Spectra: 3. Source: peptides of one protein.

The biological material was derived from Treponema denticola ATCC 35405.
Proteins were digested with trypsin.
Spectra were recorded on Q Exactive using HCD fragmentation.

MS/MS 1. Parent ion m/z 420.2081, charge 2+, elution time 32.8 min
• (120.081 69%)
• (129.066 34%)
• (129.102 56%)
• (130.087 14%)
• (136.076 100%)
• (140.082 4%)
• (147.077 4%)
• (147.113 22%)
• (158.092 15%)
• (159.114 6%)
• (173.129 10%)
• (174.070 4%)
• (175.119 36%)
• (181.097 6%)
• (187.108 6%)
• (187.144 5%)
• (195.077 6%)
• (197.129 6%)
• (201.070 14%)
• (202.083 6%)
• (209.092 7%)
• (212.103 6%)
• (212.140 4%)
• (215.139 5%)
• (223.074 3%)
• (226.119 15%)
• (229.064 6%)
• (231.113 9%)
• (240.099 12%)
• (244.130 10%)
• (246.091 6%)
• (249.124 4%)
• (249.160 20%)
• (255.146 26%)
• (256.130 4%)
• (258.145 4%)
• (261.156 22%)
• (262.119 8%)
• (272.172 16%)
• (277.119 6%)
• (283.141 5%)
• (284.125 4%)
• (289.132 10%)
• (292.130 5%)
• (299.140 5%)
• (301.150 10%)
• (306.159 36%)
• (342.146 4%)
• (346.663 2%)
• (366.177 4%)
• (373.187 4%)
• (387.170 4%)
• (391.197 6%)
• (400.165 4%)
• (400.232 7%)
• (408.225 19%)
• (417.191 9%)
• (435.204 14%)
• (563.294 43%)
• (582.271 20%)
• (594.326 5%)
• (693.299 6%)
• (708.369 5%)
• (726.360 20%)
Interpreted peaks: 120.081: immonium F; 129.102: y1-H2O; 130.087: y1-NH3; 147.113: y1; 229.064: b2-NH3; 244.130: y2-NH3; 246.091: b2; 261.156: y2; 283.141: int(NSV-H2O); 301.150: int(NSV); 391.197: y3-NH3; 408.225: y3; 594.326: y5; 693.299: b6; 708.369: y6
Top candidate: MNSVFNK 0.99

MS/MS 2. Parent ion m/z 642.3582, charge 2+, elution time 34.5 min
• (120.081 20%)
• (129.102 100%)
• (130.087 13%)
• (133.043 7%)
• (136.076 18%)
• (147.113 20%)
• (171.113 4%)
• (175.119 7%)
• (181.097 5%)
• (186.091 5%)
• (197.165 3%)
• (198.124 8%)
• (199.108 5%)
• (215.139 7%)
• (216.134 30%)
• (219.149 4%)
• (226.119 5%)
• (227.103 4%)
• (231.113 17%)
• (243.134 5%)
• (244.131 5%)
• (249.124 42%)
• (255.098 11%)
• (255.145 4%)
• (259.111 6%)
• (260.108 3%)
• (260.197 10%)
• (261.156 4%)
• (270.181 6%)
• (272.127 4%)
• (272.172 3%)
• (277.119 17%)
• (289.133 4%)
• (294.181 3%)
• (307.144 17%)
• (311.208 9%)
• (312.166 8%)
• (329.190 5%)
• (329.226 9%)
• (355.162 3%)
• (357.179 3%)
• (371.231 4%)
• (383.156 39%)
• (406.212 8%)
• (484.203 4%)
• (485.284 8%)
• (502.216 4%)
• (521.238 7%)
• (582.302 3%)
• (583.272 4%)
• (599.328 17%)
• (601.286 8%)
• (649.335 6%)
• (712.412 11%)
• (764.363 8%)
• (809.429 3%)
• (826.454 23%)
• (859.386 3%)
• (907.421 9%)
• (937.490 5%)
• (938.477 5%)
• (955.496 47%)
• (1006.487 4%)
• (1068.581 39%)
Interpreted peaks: 175.119: y1; 198.124: b2-H2O; 199.108: b2-NH3; 216.134: b2; 255.145: y2-NH3; 272.172: y2; 311.208: b3-H2O; 312.166: y3-NH3; 329.190: y3; 357.179: int(IEN); 371.231: int(KIE); 485.284: y5; 582.302: y6-NH3; 599.328: y6; 712.412: y7; 809.429: y8-NH3; 826.454: y8; 937.490: y9-H2O; 955.496: y9; 1068.581: y10
Top candidate: SKIENLNGVGPR 0.99

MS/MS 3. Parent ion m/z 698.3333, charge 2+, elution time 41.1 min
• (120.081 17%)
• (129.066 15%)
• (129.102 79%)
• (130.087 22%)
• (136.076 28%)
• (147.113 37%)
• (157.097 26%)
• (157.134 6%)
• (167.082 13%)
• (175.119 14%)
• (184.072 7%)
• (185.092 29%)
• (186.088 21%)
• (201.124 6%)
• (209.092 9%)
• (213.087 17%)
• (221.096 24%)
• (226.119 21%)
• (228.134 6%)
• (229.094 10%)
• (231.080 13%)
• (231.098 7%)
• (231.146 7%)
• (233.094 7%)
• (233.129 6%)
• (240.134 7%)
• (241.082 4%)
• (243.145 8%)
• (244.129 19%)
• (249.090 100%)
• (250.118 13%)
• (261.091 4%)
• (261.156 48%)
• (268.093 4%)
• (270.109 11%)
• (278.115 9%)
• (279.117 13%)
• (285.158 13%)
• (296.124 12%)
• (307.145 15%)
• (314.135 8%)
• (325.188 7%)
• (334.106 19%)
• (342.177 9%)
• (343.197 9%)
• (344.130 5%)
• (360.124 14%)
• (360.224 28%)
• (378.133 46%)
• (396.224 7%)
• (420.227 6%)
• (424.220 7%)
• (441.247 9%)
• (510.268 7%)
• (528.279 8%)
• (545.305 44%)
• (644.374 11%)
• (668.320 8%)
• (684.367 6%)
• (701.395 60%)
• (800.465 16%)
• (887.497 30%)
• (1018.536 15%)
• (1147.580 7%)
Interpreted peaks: 129.102: y1-H2O; 130.087: y1-NH3; 147.113: y1; 157.097: int(VG); 185.092: b2-CH4SO; 186.088: int(GQ); 213.087: int(TE-H2O); 221.096: a2; 228.134: int(QV); 231.080: b2-H2O; 231.098: int(TE); 233.094: int(EM-CO); 243.145: y2-H2O; 244.129: y2-NH3; 249.090: b2; 261.091: int(EM); 261.156: y2; 285.158: int(VGQ); 314.135: b3-CH4SO; 342.177: int(QVN); 343.197: y3-NH3; 360.124: b3-H2O; 360.224: y3; 378.133: b3; 528.279: y5-NH3; 545.305: y5; 644.374: y6; 684.367: y7-NH3; 701.395: y7; 800.465: y8; 887.497: y9; 1018.536: y10; 1147.580: y11
Top candidate: M(+15.99)TEMSVGVGQVNK 0.99

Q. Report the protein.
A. Methyl-accepting chemotaxis protein (TDE_1054, Q73NU8).

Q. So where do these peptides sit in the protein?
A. MNSVFNK (317-323), SKIENLNGVGPR (559-570), MTEMSVGVGQVNK (652-664).

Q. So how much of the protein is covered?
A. 32 of 692 residues covered (5%).